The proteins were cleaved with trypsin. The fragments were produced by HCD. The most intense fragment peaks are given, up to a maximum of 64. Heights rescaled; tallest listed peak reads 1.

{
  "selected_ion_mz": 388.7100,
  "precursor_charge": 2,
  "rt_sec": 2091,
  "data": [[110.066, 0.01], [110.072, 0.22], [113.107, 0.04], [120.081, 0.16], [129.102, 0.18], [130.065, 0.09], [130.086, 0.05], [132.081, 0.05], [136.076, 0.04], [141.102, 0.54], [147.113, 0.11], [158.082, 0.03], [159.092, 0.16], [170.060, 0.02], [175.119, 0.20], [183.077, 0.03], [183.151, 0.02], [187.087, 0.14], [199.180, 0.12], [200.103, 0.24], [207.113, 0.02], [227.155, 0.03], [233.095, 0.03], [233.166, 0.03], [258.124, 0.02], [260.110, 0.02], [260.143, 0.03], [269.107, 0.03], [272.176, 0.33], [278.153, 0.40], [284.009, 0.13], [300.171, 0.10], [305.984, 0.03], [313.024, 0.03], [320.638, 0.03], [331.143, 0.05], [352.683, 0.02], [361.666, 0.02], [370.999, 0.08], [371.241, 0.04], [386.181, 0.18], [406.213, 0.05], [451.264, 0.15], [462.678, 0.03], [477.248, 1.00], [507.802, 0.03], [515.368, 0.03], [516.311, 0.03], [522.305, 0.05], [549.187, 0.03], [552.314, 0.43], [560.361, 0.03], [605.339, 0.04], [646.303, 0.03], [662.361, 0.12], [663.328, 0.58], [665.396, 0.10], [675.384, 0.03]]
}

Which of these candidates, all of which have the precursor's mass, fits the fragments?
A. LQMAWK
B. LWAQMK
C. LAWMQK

The answer is LWAQMK, option B.

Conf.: 99%
Matched peaks:
- y1, 147.113
- y2, 278.153
- y3, 406.213
- y4, 477.248
- y5, 663.328
- b2, 300.171
- y1-H2O, 129.102
- y1-NH3, 130.086
- y2-H2O, 260.143
- y5-NH3, 646.303
- a2, 272.176
- int AQ, 200.103
- int WA, 258.124
- int AQM, 331.143
- int WAQ, 386.181
- imm. W, 159.092